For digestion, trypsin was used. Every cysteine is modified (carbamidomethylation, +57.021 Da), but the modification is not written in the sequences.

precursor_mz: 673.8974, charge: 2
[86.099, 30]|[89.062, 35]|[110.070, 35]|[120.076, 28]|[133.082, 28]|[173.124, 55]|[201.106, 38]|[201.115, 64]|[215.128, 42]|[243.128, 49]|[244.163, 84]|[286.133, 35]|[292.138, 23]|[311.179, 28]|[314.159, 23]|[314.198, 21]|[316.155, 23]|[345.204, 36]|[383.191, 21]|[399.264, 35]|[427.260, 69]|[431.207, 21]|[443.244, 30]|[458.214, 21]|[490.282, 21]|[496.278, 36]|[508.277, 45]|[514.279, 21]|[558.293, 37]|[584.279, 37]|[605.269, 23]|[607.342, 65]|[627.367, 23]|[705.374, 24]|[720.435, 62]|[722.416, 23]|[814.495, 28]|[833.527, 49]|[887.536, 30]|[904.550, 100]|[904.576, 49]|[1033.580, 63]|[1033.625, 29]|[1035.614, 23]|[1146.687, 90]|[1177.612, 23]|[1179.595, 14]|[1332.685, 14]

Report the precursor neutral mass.
Using (m/z − 1.00728) × 2, the mass is 1345.780 Da.

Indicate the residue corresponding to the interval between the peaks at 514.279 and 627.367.
The peaks are 113.088 apart, matching leucine or isoleucine (L/I) with residue mass 113.084.

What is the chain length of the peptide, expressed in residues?
Its length is 12 residues.

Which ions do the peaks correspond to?
86.099: L/I immonium; 244.163: y2; 443.244: b4; 496.278: b5-H2O; 508.277: y4; 514.279: b5; 607.342: y5; 627.367: b6; 720.435: y6; 833.527: y7; 887.536: y8-NH3; 904.550: y8; 1033.580: y9; 1146.687: y10

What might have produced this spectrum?
1) SLLEALLVYTPK (prob. 99%)

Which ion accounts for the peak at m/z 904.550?
The peak at m/z 904.550 is y8: the last 8 residues (ALLVYTPK), charge 1+.

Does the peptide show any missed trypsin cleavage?
No missed sites.